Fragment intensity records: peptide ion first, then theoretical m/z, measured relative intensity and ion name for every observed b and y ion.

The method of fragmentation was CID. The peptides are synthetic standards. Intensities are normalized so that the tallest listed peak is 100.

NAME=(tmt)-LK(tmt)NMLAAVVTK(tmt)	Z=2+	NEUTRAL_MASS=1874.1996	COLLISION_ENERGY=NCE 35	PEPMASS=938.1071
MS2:
343.254;9 [b1] 376.276;57 [y1] 477.323;74 [y2] 529.843;8 [b5^2+]
531.333;1 [y8^2+] 565.362;27 [b6^2+] 576.392;63 [y3] 600.881;68 [b7^2+]
650.415;46 [b8^2+] 675.460;34 [y4] 699.949;26 [b9^2+] 700.512;40 [b2]
746.497;41 [y5] 750.473;11 [b10^2+] 766.984;55 [y10^2+] 814.555;24 [b3]
817.534;48 [y6] 930.619;18 [y7] 945.596;22 [b4] 1058.680;54 [b5]
1061.659;18 [y8] 1129.717;50 [b6] 1175.702;41 [y9] 1200.754;58 [b7]
1299.822;100 [b8] 1398.891;78 [b9] 1499.938;41 [b10] 1532.960;20 [y10]
END

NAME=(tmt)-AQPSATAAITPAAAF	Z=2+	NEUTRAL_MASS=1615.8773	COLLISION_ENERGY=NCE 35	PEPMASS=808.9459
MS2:
379.198;1 [y4] 429.266;2 [b2] 476.250;20 [y5] 577.298;65 [y6]
684.388;1 [b5] 690.382;4 [y7] 761.419;4 [y8] 785.435;3 [b6]
856.473;5 [b7] 927.510;5 [b8] 1040.594;100 [b9] 1141.641;40 [b10]
END

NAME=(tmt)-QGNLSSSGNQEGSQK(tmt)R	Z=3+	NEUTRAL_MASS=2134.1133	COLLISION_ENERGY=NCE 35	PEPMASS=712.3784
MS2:
266.692;2 [y2^2+] 330.721;1 [y3^2+] 358.229;7 [b1] 402.748;26 [y5^2+]
415.250;3 [b2] 467.269;5 [y6^2+] 529.293;17 [b3] 531.299;4 [y7^2+]
532.377;4 [y2] 588.320;1 [y8^2+] 616.831;4 [y9^2+] 642.377;17 [b4]
660.435;11 [y3] 703.863;100 [y11^2+] 729.409;7 [b5] 747.467;17 [y4]
803.921;5 [y13^2+] 804.489;11 [y5] 816.441;9 [b6] 860.942;8 [y14^2+]
889.453;34 [y15^2+] 903.473;7 [b7] 933.531;5 [y6] 960.495;7 [b8]
981.008;38 [b15^2+] 1074.538;6 [b9] 1175.633;2 [y8] 1202.596;1 [b10]
1319.687;3 [y10] 1331.639;5 [b11] 1475.692;1 [b13]
END

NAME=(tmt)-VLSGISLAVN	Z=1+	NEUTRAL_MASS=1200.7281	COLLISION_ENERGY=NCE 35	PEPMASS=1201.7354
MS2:
442.323;6 [b2] 529.355;8 [b3] 586.376;14 [b4] 699.460;35 [b5]
786.492;29 [b6] 899.576;35 [b7] 970.613;99 [b8] 1069.682;100 [b9]
END

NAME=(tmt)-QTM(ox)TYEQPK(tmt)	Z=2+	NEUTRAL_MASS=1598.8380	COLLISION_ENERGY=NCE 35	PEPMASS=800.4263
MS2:
358.229;21 [b1] 376.276;16 [y1] 459.276;13 [b2] 473.328;100 [y2]
601.387;24 [y3] 606.312;6 [b3] 707.360;6 [b4] 730.430;16 [y4]
870.423;8 [b5] 893.493;19 [y5] 994.541;18 [y6] 999.465;28 [b6]
1127.524;38 [b7] 1141.576;4 [y7] 1224.577;2 [b8] 1242.624;12 [y8]
END

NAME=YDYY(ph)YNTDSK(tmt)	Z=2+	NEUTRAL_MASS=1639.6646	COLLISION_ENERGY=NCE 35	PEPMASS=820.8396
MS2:
279.098;5 [b2] 376.276;53 [y1] 397.216;3 [y5^2+] 442.161;15 [b3]
463.308;72 [y2] 578.335;67 [y3] 679.382;59 [y4] 681.794;80 [y8^2+]
685.191;83 [b4] 739.308;8 [y9^2+] 793.425;100 [y5] 848.254;34 [b5]
956.489;98 [y6] 962.297;25 [b6] 1063.344;14 [b7] 1178.371;24 [b8]
1199.518;29 [y7] 1265.403;6 [b9] 1362.582;3 [y8]
END

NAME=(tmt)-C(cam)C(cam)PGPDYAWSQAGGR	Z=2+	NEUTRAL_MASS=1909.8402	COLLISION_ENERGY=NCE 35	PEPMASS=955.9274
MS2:
360.199;2 [y4] 390.201;18 [b1] 488.258;2 [y5] 550.232;27 [b2]
575.290;12 [y6] 647.284;3 [b3] 681.315;2 [y13^2+] 704.306;11 [b4]
761.369;16 [y7] 801.359;2 [b5] 832.406;11 [y8] 916.385;100 [b6]
995.469;98 [y9] 1079.449;11 [b7] 1110.496;2 [y10] 1150.486;19 [b8]
1207.549;9 [y11] 1264.571;10 [y12] 1336.565;10 [b9] 1361.623;57 [y13]
1423.597;4 [b10] 1521.654;11 [y14] 1551.656;5 [b11] 1622.693;3 [b12]
1679.714;1 [b13] 1736.736;5 [b14]
END

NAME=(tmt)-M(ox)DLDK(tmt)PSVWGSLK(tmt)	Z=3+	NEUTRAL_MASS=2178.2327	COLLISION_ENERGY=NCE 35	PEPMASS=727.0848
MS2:
492.233;20 [b2] 539.304;40 [b5^2+] 633.413;40 [y4] 680.881;40 [b8^2+]
720.344;60 [b4] 730.456;40 [y9^2+] 773.921;40 [b9^2+] 819.493;60 [y5]
844.511;100 [y11^2+] 902.024;20 [y12^2+] 1102.646;20 [y8]
END

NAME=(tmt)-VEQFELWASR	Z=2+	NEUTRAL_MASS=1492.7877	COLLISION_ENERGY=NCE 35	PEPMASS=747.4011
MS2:
262.151;3 [y2] 316.679;5 [y5^2+] 329.239;27 [b1] 333.188;5 [y3]
458.281;41 [b2] 519.267;15 [y4] 586.340;31 [b3] 632.352;76 [y5]
761.394;11 [y6] 862.451;100 [b5] 908.462;27 [y7] 975.535;84 [b6]
1036.521;41 [y8] 1161.614;24 [b7] 1165.564;63 [y9] 1232.651;19 [b8]
1319.683;17 [b9]
END

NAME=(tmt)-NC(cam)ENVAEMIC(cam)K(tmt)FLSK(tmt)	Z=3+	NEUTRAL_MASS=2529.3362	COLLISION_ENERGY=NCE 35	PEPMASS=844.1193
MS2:
344.213;15 [b1] 376.276;37 [y1] 463.308;61 [y2] 504.244;15 [b2]
540.863;28 [y5^2+] 576.392;41 [y3] 620.878;63 [y6^2+] 633.286;30 [b3]
677.420;39 [y7^2+] 723.460;85 [y4] 742.940;74 [y8^2+] 747.329;76 [b4]
807.462;50 [y9^2+] 846.398;17 [b5] 892.514;30 [y11^2+] 904.449;76 [b11^2+]
917.435;28 [b6] 949.536;54 [y12^2+] 977.983;100 [b12^2+] 1014.057;22 [y13^2+]
1034.525;89 [b13^2+] 1046.477;67 [b7] 1078.041;39 [b14^2+] 1080.718;22 [y5]
1094.073;63 [y14^2+] 1177.518;37 [b8] 1240.749;35 [y6] 1290.602;22 [b9]
1353.833;13 [y7] 1450.633;4 [b10] 1484.873;4 [y8] 1613.916;4 [y9]
1684.953;7 [y10]
END

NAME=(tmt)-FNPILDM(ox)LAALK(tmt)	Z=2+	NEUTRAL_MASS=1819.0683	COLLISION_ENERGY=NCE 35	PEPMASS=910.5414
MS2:
376.276;39 [y1] 377.239;26 [b1] 446.280;3 [y6^2+] 489.360;28 [y2]
491.282;48 [b2] 560.397;32 [y3] 588.334;9 [b3] 631.434;24 [y4]
665.404;3 [y10^2+] 701.418;28 [b4] 744.518;14 [y5] 814.502;34 [b5]
891.553;49 [y6] 929.529;100 [b6] 1006.580;23 [y7] 1076.565;8 [b7]
1119.665;18 [y8] 1189.649;13 [b8] 1232.749;3 [y9] 1260.686;14 [b9]
1329.801;39 [y10] 1331.723;17 [b10] 1443.844;16 [y11] 1444.807;31 [b11]
END

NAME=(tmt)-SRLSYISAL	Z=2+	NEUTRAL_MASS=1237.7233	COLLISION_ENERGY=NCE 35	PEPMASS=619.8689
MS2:
203.139;3 [y2] 290.171;2 [y3] 337.213;4 [b4^2+] 418.745;13 [b5^2+]
461.771;28 [y8^2+] 473.303;4 [b2] 475.287;29 [b6^2+] 518.803;100 [b7^2+]
554.322;79 [b8^2+] 586.387;2 [b3] 673.419;2 [b4] 836.483;11 [b5]
922.536;5 [y8] 949.567;20 [b6] 1036.599;11 [b7] 1107.636;6 [b8]
END

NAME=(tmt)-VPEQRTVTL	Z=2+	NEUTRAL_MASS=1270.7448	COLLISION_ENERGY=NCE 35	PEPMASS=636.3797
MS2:
329.239;39 [b1] 420.250;8 [b5^2+] 470.774;5 [b6^2+] 472.264;1 [y8^2+]
520.309;6 [b7^2+] 555.334;33 [b3] 570.832;16 [b8^2+] 589.367;2 [y5]
683.393;3 [b4] 717.425;36 [y6] 943.521;100 [y8] 1039.610;1 [b7]
END